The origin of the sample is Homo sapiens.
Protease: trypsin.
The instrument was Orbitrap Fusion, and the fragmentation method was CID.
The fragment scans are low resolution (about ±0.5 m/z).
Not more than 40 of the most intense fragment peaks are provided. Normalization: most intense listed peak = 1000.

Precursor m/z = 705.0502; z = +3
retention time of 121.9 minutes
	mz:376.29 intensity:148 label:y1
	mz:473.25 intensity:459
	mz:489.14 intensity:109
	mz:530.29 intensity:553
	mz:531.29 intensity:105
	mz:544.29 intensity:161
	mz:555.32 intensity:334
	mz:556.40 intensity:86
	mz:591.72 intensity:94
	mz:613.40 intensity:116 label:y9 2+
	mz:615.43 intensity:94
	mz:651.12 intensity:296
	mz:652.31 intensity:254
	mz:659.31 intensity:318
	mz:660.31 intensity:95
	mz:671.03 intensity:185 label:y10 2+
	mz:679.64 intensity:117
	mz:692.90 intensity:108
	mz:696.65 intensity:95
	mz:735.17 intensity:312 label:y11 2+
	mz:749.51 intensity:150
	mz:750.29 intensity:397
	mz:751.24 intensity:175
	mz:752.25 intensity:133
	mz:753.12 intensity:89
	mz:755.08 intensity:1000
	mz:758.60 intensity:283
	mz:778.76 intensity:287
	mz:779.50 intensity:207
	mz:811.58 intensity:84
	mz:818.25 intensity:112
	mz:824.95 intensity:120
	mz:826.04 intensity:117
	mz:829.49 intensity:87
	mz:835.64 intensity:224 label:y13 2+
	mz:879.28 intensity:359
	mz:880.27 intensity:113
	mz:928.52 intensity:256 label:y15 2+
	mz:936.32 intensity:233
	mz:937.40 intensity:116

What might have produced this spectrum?
SAVGELSEDSSNVVHLIK(tmt)
Confidence in the match: 99%

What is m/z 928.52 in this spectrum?
m/z 928.52 is y15 2+: the last 15 residues (GELSEDSSNVVHLIK), charge 2+.